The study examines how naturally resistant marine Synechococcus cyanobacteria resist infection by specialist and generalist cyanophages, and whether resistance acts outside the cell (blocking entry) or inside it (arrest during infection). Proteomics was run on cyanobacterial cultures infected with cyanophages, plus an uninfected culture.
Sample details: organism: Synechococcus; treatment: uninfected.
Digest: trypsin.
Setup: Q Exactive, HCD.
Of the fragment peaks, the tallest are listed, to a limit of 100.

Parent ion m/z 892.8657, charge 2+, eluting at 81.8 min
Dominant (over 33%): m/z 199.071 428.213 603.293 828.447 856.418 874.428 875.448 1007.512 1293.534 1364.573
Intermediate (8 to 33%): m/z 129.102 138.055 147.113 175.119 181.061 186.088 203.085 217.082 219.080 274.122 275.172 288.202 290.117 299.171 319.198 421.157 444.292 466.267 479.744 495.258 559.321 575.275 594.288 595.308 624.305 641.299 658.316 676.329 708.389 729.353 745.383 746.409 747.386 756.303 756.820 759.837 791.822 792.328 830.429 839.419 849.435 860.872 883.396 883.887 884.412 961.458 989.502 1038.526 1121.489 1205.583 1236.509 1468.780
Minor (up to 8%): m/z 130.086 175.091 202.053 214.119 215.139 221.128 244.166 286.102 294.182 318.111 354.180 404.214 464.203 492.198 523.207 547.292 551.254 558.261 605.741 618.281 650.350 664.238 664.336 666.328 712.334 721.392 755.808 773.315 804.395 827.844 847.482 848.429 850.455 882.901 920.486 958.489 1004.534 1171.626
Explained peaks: 175.119 (y1 +R); 288.202 (y2 +I); 444.292 (y4 +GV); 559.321 (y5 +D); 745.383 (y7 +GE); 874.428 (y8 +E); 961.458 (y9 +S); 1121.489 (y10 +C[Carbamidomethyl]); 1236.509 (y11 +D); 1293.534 (y12 +G); 1364.573 (y13 +A); 756.303 (y14^2 +M[Oxidation]); 791.822 (y15^2 +A); 203.085 (b2 +MA); 274.122 (b3 +A); 421.157 (b4 +M[Oxidation]); 492.198 (b5 +A); 664.238 (b7 +GD); 856.418 (y8-H2O); 175.091 (a2); 290.117 (internal AAM[Oxidation]); 792.328 (y15^2 iso1)
Candidates, best first:
1. MAAM[Oxidation]AGDC[Carbamidomethyl]SEGEDGVIR (99%)
Mass error: -0.4 ppm; Intensity explained: 35%; Bonds covered: 13 of 16; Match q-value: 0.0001; Neutral mass: 1783.717 Da; Residues the ladder does not order: M1-A2, G11-E12, G14-V15